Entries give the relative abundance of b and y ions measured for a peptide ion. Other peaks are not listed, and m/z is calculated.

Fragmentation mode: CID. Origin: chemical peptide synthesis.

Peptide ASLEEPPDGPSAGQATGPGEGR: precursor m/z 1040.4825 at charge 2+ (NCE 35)
515.257 58 y5
530.246 29 b5
572.279 130 y6
673.326 101 y7
744.363 87 y8
775.863 999 y17 2+
839.378 72 b8
840.385 116 y18 2+
872.422 29 y9
896.400 58 b9
904.906 29 y19 2+
929.444 130 y10
961.448 58 y20 2+
1000.481 43 y11
1080.484 14 b11
1151.521 58 b12
1184.565 72 y13
1241.587 232 y14
1336.602 43 b14
1407.639 43 b15
1453.667 43 y16
1508.686 58 b16
1550.719 203 y17
1565.708 29 b17

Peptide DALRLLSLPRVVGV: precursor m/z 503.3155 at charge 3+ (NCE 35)
175.108 60 y2
187.071 20 b2
274.176 30 y3
285.174 20 b5 2+
313.703 330 y6 2+
341.716 110 b6 2+
370.245 50 y7 2+
373.245 10 y4
385.232 80 b7 2+
413.761 70 y8 2+
441.774 470 b8 2+
456.257 10 b4
470.303 20 y9 2+
490.300 30 b9 2+
529.346 20 y5
568.351 20 b10 2+
569.341 30 b5
604.896 40 y11 2+
617.885 70 b11 2+
626.398 999 y6
661.438 120 y12 2+
667.419 470 b12 2+
682.425 50 b6
695.930 290 b13 2+
696.956 280 y13 2+
739.482 20 y7
769.457 100 b7
826.515 100 y8
882.541 100 b8

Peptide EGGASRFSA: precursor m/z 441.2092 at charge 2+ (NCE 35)
177.087 350 y2
187.071 88 b2
244.093 70 b3
284.148 70 y5 2+
315.130 123 b4
319.666 70 y6 2+
324.155 298 y3
348.177 263 y7 2+
376.688 105 y8 2+
396.685 999 b8 2+
402.162 175 b5
480.257 298 y4
558.263 105 b6
567.289 596 y5
638.326 53 y6
695.347 158 y7
705.331 18 b7
752.369 35 y8
792.363 70 b8

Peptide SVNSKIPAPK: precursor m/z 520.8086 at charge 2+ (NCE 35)
187.108 50 b2
244.166 120 y2
315.203 30 y3
370.737 20 y7 2+
388.183 10 b4
399.229 10 b8 2+
412.255 460 y4
427.758 999 y8 2+
447.756 140 b9 2+
477.293 50 y9 2+
525.340 20 y5
629.362 260 b6
726.414 30 b7
797.452 100 b8
854.509 390 y8
894.504 70 b9

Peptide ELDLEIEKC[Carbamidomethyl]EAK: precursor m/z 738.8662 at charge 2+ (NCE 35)
218.150 105 y2
243.134 105 b2
347.193 105 y3
358.161 263 b3
382.684 105 y6 2+
439.226 53 y7 2+
471.245 158 b4
507.223 473 y4
560.289 894 y9 2+
565.774 53 b9 2+
600.288 368 b5
617.803 526 y10 2+
630.295 105 b10 2+
635.318 579 y5
665.813 105 b11 2+
674.345 526 y11 2+
713.372 210 b6
764.361 736 y6
842.414 210 b7
877.445 999 y7
970.509 53 b8
1006.487 683 y8
1119.571 263 y9
1130.540 53 b9
1234.598 210 y10
1259.582 315 b10
1330.620 315 b11

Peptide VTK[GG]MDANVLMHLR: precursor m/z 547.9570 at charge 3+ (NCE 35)
175.119 60 y1
201.123 140 b2
213.135 70 y3 2+
278.655 90 y4 2+
288.203 120 y2
335.197 240 y5 2+
345.168 20 b5 2+
380.687 20 b6 2+
384.731 130 y6 2+
425.262 569 y3
437.708 90 b7 2+
441.753 90 y7 2+
443.261 260 b3
477.271 400 y8 2+
487.242 180 b8 2+
534.785 270 y9 2+
556.302 829 y4
574.302 80 b4
600.305 999 y10 2+
609.305 60 b10 2+
669.386 889 y5
677.834 60 b11 2+
689.329 110 b5
721.374 999 y11 2+
734.376 50 b12 2+
760.366 50 b6
768.455 130 y6
771.898 260 y12 2+
874.409 200 b7
882.498 30 y7
953.535 20 y8
973.477 140 b8
1068.562 30 y9
1086.561 30 b9